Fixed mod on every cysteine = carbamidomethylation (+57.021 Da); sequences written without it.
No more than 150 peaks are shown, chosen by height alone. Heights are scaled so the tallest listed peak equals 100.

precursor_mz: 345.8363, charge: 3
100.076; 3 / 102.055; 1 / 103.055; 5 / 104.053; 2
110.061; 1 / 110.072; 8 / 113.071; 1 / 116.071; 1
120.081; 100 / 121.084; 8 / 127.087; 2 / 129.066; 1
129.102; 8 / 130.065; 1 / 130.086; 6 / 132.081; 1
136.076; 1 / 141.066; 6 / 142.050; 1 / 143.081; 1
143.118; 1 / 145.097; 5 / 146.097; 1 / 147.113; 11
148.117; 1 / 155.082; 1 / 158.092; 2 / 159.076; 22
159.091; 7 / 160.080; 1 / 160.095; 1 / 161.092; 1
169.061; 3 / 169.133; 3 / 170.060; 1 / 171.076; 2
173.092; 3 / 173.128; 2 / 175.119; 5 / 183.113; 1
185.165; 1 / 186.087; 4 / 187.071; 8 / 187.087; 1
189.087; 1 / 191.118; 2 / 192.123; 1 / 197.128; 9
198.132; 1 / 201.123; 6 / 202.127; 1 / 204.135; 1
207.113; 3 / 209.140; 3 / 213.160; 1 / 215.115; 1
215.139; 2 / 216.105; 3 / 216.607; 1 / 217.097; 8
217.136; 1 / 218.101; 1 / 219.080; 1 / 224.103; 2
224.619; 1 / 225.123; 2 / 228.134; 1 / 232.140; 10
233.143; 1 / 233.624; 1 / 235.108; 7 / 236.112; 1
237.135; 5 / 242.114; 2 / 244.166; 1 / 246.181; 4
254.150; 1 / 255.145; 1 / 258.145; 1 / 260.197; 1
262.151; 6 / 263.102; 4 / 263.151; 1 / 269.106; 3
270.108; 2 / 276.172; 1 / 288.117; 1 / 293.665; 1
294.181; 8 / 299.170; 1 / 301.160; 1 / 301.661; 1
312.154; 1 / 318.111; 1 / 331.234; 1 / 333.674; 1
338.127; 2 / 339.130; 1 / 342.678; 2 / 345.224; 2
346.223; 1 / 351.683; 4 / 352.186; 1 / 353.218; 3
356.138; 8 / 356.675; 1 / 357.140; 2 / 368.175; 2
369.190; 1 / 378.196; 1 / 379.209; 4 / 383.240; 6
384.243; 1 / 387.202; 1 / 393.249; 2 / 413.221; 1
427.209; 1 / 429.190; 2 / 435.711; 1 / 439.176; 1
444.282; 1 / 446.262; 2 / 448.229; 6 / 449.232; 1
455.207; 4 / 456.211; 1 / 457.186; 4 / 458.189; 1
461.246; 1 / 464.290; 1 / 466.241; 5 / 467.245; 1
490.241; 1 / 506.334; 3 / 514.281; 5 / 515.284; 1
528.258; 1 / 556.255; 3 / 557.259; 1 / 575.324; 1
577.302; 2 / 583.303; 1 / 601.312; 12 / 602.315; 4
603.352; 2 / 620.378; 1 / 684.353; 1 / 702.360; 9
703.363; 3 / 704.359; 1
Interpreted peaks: {"147.113": "y1 +K", "246.181": "y2 +V", "383.240": "y3 +H", "192.123": "y3++", "514.281": "y4 +M", "601.312": "y5 +S", "301.160": "y5++", "702.360": "y6 +T", "351.683": "y6++", "387.202": "y7++ +A", "263.102": "b2 +FD", "129.102": "y1-H2O", "130.086": "y1-NH3", "583.303": "y5-H2O", "684.353": "y6-H2O", "342.678": "y6-H2O++", "378.196": "y7-H2O++", "435.711": "y8-H2O++", "235.108": "a2", "145.097": "internal AT-CO", "155.082": "internal AT-H2O", "159.076": "internal DA-CO", "161.092": "internal TS-CO", "171.076": "internal TS-H2O", "173.092": "internal AT", "187.071": "internal DA", "189.087": "internal TS", "209.140": "internal HV-CO", "219.080": "internal SM", "237.135": "internal HV", "269.106": "internal MH", "270.108": "internal DAT-H2O", "288.117": "internal DAT", "338.127": "internal SMH-H2O", "356.138": "internal SMH", "368.175": "internal MHV", "455.207": "internal SMHV", "457.186": "internal TSMH", "104.053": "M immonium", "110.072": "H immonium", "120.081": "F immonium", "121.084": "F immonium isotope", "148.117": "y1 isotope", "160.080": "internal DA-CO isotope", "236.112": "a2 isotope", "301.661": "y5++ isotope", "339.130": "internal SMH-H2O isotope", "352.186": "y6++ isotope", "357.140": "internal SMH isotope", "384.243": "y3 isotope", "456.211": "internal SMHV isotope", "458.189": "internal TSMH isotope", "515.284": "y4 isotope", "602.315": "y5 isotope", "703.363": "y6 isotope"}
Proposed peptide: FDATSMHVK (confidence 99%)
PTMs: none | Formula: C45H70N12O14S | Monoisotopic mass: 1034.4855 Da | Error: +1.5 ppm | Intensity explained: 60% | Cleavages seen: 7 of 8 | Source protein: Villin-1 (VIL1, P09327) | Protein positions: 375-383 | Organism: Homo sapiens | Stretches of unproven order: F1-D2

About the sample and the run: The sample was taken from Homo sapiens. Protease: trypsin. Dissociation method: HCD.